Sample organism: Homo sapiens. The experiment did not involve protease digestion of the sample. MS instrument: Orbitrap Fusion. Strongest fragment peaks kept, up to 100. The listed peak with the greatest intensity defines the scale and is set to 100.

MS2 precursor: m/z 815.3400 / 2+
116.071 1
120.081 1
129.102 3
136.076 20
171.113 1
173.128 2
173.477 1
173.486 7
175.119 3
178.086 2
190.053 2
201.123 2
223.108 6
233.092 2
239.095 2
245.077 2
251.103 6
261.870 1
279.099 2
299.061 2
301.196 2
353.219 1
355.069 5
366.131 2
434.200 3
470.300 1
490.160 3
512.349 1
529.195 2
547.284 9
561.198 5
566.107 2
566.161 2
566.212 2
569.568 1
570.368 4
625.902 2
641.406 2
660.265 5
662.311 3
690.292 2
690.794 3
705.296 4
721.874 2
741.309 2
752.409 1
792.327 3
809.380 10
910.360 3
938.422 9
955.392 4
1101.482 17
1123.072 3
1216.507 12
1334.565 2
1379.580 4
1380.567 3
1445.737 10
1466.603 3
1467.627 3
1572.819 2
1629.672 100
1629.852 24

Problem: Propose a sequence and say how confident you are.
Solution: YSYDYEFDLGSDR
Certainty: 99%

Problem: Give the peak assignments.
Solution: 120.08 (imm. F), 136.08 (imm. Y), 175.12 (y(1)), 223.11 (a(2)), 233.09 (b(2)-H2O), 251.10 (b(2)), 366.13 (int SYD), 434.20 (y(4)), 529.20 (b(4)), 547.28 (y(5)), 662.31 (y(6)), 690.29 (y(11)(2+)), 809.38 (y(7)), 938.42 (y(8)), 1101.48 (y(9)), 1216.51 (y(10)), 1379.58 (y(11)), 1466.60 (y(12)), 1629.67 (precursor)